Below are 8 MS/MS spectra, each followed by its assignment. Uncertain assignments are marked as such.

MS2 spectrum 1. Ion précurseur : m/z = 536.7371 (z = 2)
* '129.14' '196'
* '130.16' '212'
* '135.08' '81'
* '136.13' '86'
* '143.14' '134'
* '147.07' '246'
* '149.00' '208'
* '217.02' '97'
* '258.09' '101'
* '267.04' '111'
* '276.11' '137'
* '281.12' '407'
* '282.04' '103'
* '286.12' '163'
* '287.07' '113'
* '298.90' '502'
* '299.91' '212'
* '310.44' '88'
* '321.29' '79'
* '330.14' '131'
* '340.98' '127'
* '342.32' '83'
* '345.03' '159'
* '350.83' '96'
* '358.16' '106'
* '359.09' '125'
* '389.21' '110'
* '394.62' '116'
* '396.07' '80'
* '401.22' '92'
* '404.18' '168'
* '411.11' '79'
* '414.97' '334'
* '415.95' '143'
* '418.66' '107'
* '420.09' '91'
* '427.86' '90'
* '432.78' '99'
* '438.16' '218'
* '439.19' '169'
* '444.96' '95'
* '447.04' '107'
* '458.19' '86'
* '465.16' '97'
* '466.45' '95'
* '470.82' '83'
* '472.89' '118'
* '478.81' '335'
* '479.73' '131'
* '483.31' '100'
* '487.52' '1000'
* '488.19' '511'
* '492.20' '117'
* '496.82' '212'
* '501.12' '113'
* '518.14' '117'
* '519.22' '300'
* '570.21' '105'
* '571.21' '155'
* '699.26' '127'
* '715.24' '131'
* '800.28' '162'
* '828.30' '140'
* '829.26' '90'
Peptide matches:
- ERES(+79.97)SKEK, probability 75%
- ERESS(+79.97)KEK, probability 20%
Fragment assignments (first sequence): y1 (147.07); a2 or y2-H2O (258.09); y2 (276.11); y5-H3PO4++ (281.12); b2 (286.12); y3 (404.18); b7-H3PO4++ or b3 (414.97); prec-H3PO4++ (487.52); b5-H3PO4 (571.21); b6-H3PO4 (699.26); b7-H3PO4 (828.30); b7-H3PO4 13C (829.26)

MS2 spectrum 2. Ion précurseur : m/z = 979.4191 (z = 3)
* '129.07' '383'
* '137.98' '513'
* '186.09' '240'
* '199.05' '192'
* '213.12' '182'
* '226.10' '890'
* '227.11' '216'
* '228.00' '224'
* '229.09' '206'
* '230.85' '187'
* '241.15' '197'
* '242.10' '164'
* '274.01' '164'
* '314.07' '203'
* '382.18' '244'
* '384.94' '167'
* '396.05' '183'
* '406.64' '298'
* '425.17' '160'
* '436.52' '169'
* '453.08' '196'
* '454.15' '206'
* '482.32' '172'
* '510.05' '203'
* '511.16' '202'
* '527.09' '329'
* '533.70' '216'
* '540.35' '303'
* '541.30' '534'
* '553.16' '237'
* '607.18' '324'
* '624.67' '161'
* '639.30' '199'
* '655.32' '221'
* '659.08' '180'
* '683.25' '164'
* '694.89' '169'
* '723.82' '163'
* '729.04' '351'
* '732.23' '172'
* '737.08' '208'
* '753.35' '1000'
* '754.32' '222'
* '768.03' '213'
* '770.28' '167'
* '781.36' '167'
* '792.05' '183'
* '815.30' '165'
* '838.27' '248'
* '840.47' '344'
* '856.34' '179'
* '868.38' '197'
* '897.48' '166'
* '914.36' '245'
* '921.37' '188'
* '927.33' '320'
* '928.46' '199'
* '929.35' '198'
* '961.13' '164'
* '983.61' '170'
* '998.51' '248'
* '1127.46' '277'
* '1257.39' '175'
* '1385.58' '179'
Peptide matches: no confident match

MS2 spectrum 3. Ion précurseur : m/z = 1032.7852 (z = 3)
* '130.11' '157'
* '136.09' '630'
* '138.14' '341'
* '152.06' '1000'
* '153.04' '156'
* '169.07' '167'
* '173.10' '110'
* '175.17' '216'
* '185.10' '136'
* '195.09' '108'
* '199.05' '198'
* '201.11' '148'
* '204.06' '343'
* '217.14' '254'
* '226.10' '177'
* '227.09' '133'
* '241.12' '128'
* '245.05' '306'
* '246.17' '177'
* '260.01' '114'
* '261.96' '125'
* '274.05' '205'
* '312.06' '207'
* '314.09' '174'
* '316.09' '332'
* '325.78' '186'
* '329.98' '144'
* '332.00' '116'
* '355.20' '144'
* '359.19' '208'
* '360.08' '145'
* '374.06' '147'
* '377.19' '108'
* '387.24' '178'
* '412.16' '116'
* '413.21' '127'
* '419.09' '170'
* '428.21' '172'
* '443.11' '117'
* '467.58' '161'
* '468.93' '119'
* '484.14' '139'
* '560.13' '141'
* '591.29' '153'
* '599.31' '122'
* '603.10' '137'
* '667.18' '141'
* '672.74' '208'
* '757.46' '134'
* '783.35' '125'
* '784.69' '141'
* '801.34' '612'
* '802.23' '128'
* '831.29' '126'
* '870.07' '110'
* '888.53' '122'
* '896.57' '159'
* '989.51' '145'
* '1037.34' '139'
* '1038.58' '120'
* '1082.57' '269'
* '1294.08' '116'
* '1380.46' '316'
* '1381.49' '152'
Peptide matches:
- DTDSGTPFNSPVSANKPSNPDS(+79.97)PTGEIER, probability 80%
- DTDSGTPFNSPVSANKPS(+79.97)NPDSPTGEIER, probability 10%
Fragment assignments (first sequence): y1 (175.17); b2-H2O (199.05); b2 (217.14); b3-H2O (314.09); b3 (332.00); b4 (419.09); y5 (603.10); y7-H2O (783.35); y7 (801.34); y7 13C (802.23); y16++ (896.57); y18++ (989.51); y10-H3PO4 (1082.57); y13-H3PO4 (1380.46)

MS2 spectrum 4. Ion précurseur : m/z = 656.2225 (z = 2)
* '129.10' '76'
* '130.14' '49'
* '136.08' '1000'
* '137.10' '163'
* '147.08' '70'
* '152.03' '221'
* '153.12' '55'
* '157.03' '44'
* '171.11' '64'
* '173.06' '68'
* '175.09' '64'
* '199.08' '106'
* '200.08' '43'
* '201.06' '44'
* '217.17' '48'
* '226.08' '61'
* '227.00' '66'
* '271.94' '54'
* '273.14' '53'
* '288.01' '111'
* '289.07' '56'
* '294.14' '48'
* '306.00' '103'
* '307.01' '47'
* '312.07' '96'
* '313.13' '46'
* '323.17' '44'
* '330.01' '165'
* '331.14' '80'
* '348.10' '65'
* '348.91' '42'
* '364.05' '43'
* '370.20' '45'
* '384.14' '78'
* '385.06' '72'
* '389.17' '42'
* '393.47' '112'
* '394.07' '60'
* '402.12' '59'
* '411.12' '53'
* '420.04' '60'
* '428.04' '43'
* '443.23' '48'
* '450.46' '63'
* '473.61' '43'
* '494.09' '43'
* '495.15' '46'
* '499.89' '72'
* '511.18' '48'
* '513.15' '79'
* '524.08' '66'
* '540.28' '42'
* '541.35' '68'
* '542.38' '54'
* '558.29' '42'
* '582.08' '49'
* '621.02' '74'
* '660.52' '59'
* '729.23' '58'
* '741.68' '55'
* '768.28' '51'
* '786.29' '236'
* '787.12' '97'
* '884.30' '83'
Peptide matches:
- ESLGS(+79.97)EEES(+79.97)GK, probability 98%
PTMs: phosphorylation on S5 and phosphorylation on S9
Share of listed intensity explained: 13%
Order not shown by the fragments: E1-L3, G4-G10
Fragment assignments: y1 (147.08); b2-H2O (199.08); y5-H2O++ (306.00); b3-H2O (312.07); b3 (330.01); y4-H3PO4 (402.12); y8-H3PO4 (884.30)

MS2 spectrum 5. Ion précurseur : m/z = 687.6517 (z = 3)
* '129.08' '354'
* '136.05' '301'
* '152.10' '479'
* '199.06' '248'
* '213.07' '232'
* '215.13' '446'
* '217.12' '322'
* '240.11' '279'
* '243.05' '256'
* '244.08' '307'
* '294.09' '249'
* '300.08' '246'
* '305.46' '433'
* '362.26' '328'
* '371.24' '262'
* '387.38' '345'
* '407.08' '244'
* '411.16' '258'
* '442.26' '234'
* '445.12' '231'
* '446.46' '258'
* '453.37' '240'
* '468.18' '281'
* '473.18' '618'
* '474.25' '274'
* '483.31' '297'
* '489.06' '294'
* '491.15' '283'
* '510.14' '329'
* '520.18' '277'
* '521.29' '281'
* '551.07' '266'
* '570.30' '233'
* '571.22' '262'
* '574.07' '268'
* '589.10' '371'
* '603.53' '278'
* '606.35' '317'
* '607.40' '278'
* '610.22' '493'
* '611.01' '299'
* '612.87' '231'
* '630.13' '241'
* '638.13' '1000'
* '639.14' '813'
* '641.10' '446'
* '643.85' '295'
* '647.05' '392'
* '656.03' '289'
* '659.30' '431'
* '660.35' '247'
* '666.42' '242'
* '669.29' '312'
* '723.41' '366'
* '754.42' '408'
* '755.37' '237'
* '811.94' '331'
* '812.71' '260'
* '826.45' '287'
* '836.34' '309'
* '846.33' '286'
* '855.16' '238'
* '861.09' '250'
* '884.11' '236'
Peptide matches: no peptide assigned

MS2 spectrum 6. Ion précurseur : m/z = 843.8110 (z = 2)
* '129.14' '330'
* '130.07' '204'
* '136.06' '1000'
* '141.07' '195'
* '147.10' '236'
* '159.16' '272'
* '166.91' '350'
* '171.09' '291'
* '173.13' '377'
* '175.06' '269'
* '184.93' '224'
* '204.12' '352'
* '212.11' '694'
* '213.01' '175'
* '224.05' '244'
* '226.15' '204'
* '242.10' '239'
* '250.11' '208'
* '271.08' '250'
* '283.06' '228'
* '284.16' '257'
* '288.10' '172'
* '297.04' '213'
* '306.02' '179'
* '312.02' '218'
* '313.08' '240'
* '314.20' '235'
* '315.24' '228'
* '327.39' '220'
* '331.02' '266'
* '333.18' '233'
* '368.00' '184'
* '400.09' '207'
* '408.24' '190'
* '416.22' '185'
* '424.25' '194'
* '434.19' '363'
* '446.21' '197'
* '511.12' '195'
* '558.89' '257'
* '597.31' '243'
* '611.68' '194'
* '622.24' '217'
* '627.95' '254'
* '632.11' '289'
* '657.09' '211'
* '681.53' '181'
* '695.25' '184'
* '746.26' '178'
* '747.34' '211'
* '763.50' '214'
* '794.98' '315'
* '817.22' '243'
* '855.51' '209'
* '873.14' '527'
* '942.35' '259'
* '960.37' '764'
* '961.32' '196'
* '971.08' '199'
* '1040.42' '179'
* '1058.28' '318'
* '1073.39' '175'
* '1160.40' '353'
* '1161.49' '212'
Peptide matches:
- ASATSLS(+79.97)GSDS(+79.97)ETEGK, probability 45%
- ASATS(+79.97)LSGSDS(+79.97)ETEGK, probability 15%
- ASATSLSGS(+79.97)DS(+79.97)ETEGK, probability 15%
- ASATSLS(+79.97)GS(+79.97)DSETEGK, probability 10%
Fragment assignments (first sequence): y1-H2O (129.14); b2-H2O (141.07); y1 (147.10); b2 (159.16); y2 (204.12); b3-H2O (212.11); b4-H2O (313.08); b4 (331.02); y3 (333.18); b5-H2O (400.09); y4-H2O (416.22); y4 (434.19); y7-H3PO4 (747.34); prec-H3PO4++ (794.98); y10-H3PO4 (1058.28)

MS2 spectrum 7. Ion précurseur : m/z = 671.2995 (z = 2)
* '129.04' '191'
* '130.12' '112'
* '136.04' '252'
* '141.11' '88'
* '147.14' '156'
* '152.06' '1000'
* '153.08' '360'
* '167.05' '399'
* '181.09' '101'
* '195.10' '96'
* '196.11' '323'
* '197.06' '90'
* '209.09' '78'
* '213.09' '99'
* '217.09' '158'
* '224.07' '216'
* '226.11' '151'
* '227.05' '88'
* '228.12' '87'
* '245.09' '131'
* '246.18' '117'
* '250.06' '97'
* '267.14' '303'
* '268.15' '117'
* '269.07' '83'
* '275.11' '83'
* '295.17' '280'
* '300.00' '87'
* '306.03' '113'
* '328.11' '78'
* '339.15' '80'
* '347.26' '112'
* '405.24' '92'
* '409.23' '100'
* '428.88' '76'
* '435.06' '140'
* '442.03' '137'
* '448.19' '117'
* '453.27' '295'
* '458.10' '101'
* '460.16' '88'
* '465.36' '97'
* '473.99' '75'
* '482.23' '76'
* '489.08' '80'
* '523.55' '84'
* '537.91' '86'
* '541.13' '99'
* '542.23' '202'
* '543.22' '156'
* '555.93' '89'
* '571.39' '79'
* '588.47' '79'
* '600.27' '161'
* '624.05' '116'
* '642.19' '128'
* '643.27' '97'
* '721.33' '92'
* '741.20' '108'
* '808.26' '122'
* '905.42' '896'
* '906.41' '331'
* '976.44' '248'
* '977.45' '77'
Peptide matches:
- TS(+79.97)PAPSDSATTVK, probability 85%
- T(+79.97)SPAPSDSATTVK, probability 15%
PTMs: phosphorylation on S2
Share of listed intensity explained: 27%
Order not shown by the fragments: T1-P3, D7-A9
Fragment assignments (first sequence): y1-H2O (129.04); y1 (147.14); y2 (246.18); b4-H3PO4 (339.15); y3 (347.26); y4 (448.19); y9++ (453.27); y6-H2O (588.47); y7 (721.33); y8 (808.26); y9 (905.42); y9 13C (906.41); y10 (976.44)

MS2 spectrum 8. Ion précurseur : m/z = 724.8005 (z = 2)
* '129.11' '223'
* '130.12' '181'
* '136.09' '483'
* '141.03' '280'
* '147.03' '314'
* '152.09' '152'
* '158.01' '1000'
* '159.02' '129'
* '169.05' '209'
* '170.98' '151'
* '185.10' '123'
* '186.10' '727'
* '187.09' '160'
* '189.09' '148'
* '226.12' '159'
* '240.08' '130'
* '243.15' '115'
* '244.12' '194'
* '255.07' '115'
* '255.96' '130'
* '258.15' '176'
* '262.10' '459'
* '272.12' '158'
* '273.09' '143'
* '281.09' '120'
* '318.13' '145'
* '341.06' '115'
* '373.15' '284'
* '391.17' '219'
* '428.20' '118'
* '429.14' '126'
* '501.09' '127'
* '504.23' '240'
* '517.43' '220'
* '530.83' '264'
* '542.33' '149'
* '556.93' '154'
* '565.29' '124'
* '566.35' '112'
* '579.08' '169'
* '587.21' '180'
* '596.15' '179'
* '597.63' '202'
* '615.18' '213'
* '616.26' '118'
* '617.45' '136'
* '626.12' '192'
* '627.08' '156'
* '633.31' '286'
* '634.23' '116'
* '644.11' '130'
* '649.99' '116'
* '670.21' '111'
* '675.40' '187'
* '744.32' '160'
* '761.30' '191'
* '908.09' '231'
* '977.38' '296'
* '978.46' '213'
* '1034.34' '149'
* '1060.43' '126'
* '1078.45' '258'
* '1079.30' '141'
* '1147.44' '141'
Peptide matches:
- NASTS(+79.97)FQELEDK, probability 75%
- NAST(+79.97)SFQELEDK, probability 20%
Fragment assignments (first sequence): y1-H2O (129.11); y1 (147.03); a2 (158.01); b2-NH3 (169.05); b2 (186.10); y2-H2O (244.12); b3-H2O (255.07); y2 (262.10); b3 (273.09); y3-H2O (373.15); y3 (391.17); y4 (504.23); y5 (633.31); y5 13C (634.23); b6-H2O (670.21); y6-NH3 (744.32); y6 (761.30); y8-H3PO4 (977.38); y8-H3PO4 13C (978.46); y9-H3PO4 (1078.45); y9-H3PO4 13C (1079.30)

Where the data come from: organism=Mus musculus. Cell lysates in-gel digested with trypsin or in-solution digested with sequential TiO2/Fe-NTA phosphopeptide enrichment (n=3 per group); nanoLC-ESI-MS/MS positive mode on Orbitrap Fusion Lumos; Mascot/Scaffold search, Progenesis label-free quantification. Note that the instrument was Orbitrap Fusion Lumos. Low-resolution MS/MS; allow 0.5 m/z on fragment masses.